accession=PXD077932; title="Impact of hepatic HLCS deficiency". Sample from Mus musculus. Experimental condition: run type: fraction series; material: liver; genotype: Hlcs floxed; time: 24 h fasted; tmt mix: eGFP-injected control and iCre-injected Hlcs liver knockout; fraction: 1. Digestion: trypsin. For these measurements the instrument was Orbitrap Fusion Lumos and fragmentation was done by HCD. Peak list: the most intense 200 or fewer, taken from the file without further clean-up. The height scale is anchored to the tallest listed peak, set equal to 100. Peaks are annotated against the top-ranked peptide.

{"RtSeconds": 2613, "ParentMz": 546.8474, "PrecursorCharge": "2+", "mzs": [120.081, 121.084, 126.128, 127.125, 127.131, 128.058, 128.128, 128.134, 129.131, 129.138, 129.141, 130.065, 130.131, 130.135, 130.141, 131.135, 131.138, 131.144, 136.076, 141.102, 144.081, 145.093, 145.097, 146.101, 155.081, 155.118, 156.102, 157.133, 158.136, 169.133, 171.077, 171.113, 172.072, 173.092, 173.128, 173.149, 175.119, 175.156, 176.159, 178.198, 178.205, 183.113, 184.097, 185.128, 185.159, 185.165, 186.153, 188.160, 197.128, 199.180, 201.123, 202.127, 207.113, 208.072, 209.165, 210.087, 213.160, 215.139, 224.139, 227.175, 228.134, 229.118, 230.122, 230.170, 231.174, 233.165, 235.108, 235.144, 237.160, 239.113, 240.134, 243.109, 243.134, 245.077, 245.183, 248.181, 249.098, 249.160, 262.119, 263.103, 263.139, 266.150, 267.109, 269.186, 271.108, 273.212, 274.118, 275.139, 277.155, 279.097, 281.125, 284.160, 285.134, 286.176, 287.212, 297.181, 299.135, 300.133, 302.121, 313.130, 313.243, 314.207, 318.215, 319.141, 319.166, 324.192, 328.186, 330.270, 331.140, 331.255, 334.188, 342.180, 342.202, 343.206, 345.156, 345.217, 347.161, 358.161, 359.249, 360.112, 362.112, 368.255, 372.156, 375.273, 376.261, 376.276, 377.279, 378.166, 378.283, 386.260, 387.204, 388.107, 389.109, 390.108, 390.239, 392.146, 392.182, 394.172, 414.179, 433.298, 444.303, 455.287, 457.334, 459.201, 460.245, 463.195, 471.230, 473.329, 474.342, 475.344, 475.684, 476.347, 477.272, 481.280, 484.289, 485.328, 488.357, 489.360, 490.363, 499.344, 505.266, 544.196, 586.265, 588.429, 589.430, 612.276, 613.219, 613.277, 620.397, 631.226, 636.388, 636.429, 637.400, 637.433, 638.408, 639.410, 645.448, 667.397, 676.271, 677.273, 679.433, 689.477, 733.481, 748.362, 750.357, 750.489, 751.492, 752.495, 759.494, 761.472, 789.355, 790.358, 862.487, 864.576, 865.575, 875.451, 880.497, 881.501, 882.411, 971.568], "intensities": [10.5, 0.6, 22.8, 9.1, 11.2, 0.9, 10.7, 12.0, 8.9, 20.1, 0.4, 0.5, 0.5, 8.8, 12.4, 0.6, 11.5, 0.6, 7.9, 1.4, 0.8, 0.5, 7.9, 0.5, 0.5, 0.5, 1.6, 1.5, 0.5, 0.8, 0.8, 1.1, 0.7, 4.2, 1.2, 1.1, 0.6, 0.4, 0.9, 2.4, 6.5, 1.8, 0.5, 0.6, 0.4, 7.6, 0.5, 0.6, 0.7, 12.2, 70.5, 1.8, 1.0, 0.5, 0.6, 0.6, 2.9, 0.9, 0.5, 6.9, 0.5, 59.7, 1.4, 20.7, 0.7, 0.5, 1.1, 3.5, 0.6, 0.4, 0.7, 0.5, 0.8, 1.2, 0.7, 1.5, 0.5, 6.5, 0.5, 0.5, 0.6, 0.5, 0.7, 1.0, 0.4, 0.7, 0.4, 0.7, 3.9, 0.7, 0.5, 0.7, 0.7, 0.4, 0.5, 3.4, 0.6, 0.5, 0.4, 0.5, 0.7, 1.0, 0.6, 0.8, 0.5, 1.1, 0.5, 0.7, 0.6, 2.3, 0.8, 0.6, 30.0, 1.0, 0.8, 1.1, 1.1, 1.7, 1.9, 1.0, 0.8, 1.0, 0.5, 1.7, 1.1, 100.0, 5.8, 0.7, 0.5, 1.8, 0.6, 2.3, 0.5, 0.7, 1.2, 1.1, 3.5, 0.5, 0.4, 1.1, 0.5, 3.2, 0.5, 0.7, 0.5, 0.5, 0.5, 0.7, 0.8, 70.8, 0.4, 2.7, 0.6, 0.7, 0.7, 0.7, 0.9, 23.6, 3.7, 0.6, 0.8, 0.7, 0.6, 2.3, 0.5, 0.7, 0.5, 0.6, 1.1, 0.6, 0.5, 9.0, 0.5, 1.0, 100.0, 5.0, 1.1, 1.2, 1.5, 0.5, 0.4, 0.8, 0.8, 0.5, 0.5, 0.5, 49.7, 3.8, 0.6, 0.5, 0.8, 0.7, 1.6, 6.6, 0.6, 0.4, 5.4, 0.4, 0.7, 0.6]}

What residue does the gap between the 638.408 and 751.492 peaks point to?
Gap: 113.084 | Match: leucine or isoleucine (L/I) | Residue mass: 113.084

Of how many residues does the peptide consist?
7 residues.

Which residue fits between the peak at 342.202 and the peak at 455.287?
The spacing comes out at 113.085. That corresponds to leucine or isoleucine (L/I), residue mass 113.084.

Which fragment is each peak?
{"638.408": "y3", "376.276": "y1", "475.344": "y2", "201.123": "a2", "229.118": "b2", "751.492": "y4", "342.202": "b3", "126.128": "reporter ion", "230.170": "cleaved tag", "129.138": "reporter ion", "130.141": "reporter ion", "199.180": "internal II-CO", "128.134": "reporter ion", "131.138": "reporter ion", "127.131": "reporter ion", "128.128": "reporter ion", "127.125": "reporter ion", "129.131": "reporter ion", "130.135": "reporter ion", "136.076": "imm. Y", "227.175": "internal II", "864.576": "y5", "249.160": "internal LY-CO", "377.279": "y1 isotope", "639.410": "y3 isotope", "277.155": "internal LY", "752.495": "y4 isotope", "235.144": "internal YV-CO", "455.287": "b4", "476.347": "y2 isotope", "359.249": "y1-NH3", "202.127": "a2 isotope", "230.122": "b2 isotope", "390.239": "internal ILY", "620.397": "y3-H2O", "324.192": "b3-H2O", "314.207": "a3", "343.206": "b3 isotope", "733.481": "y4-H2O", "231.174": "cleaved tag isotope", "865.575": "y5 isotope", "131.144": "reporter ion", "263.139": "internal YV", "131.135": "reporter ion", "130.131": "reporter ion", "457.334": "y2-H2O", "378.283": "y1 2nd isotope", "129.141": "reporter ion"}

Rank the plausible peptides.
DIILYVK(tmt)
P(correct): 98%

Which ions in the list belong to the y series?
y1, y2, y3, y4 and y5.

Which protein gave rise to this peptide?
eIF5-mimic protein 2 (Bzw1, Q9CQC6), residues 273 to 279.